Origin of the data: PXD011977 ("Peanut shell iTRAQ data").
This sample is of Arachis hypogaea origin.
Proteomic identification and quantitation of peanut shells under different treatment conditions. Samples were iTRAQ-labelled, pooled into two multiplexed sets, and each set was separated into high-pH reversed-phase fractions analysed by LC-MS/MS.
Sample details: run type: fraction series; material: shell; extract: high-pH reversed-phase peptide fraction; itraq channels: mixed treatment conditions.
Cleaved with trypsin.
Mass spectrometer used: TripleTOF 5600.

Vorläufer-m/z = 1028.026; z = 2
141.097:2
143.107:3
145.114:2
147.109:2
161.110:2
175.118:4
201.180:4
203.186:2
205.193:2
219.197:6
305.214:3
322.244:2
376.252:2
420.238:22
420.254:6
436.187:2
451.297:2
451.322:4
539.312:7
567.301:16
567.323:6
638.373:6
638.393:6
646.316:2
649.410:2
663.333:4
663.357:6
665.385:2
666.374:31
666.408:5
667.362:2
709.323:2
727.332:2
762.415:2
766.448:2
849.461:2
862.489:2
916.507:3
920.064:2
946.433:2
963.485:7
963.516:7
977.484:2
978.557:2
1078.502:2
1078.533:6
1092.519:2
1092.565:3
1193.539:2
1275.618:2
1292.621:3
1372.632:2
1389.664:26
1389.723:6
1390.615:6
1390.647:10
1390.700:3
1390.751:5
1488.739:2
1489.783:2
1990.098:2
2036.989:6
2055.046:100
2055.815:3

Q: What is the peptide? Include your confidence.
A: (+304.21)-DFVPVDDNSVPLYDR
Match probability: 99%

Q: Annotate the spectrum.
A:
175.12 → y1
663.36 → y5
762.42 → y6
849.46 → y7
963.49 → y8
1078.50 → y9
1193.54 → y10
1292.62 → y11
1389.66 → y12
1488.74 → y13
420.24 → b1
567.30 → b2
666.37 → b3
862.49 → b5
1092.57 → b7
436.19 → y3-17
646.32 → y5-17
1372.63 → y12-17
1275.62 → b9-18
539.31 → a2
638.37 → a3
305.21 → tag ion

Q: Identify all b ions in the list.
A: b1, b2, b3, b5 and b7.

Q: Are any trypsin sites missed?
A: No missed cleavages.

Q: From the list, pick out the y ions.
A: y1, y5, y6, y7, y8, y9, y10, y11, y12 and y13.